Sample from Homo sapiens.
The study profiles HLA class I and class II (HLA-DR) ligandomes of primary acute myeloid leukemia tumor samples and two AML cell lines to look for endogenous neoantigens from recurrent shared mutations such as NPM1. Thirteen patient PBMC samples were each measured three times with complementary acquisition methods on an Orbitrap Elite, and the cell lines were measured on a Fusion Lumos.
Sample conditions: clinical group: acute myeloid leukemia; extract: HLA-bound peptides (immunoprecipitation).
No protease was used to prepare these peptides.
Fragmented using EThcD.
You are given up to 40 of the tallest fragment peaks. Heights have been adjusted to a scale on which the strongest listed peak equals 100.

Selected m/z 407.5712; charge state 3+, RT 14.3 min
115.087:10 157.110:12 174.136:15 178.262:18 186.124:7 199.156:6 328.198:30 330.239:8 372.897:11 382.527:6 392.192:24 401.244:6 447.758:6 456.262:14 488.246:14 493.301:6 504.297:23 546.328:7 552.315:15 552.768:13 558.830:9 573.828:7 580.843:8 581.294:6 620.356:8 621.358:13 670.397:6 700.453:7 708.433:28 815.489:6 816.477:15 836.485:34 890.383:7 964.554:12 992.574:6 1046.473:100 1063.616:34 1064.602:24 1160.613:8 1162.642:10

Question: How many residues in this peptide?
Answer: It has 10 residues.

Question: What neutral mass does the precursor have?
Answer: 1219.692 Da. Working: subtract the proton mass 1.00728 from the m/z, then multiply by 3.

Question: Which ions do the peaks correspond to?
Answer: y7(2+) 447.758; y8(2+) +I 504.297; z5 670.397; c5 552.315; c6 +R 708.433; c7 +Q 836.485; c8 +Q 964.554; c9 +V 1063.616; y1-H2O 157.110; z8+H 992.574; a2 186.124

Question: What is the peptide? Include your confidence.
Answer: NVIHARQQVR
Assignment confidence: 0.99